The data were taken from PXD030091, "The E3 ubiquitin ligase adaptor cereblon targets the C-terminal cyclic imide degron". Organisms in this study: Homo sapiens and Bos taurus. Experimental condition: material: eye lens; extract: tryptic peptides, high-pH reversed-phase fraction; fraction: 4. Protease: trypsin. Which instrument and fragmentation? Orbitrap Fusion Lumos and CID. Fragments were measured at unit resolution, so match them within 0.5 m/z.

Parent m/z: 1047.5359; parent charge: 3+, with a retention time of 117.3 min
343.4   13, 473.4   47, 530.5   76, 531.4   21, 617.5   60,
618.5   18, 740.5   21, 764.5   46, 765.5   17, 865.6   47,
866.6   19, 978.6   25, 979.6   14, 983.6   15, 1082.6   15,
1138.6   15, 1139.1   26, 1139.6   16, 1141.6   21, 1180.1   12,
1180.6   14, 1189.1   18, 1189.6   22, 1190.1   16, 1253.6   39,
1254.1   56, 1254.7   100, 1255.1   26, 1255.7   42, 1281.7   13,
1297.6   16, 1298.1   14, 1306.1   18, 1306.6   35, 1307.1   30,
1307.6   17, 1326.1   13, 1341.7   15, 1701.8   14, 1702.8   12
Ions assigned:
1254.7 → b10
530.5 → y3
617.5 → y4
865.6 → y6
473.4 → y2
764.5 → y5
1253.6 → b22-H2O++
1306.6 → b23++
978.6 → y7
740.5 → b5
531.4 → y3 isotope
1141.6 → b9
866.6 → y6 isotope
1189.1 → b21++
618.5 → y4 isotope
765.5 → y5 isotope
983.6 → b7
1138.6 → b20++
979.6 → y7 isotope
343.4 → b1
1281.7 → y10
1180.1 → b21-H2O++
Proposed peptide: [TMT6plex]-LPSNVDQSALSC[Carbamidomethyl]SLSADGMLTFSGPK[TMT6plex]
Match confidence: firm
Modified residues: a TMT 6/10/11-plex tag on the N-terminus, carbamidomethylation on C12 and a TMT 6/10/11-plex tag on K26
Precursor error: -2.4 ppm
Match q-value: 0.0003
From protein: Alpha-crystallin A chain (CRYAA, P02470)
Residues: 120-145
Organism: Bos taurus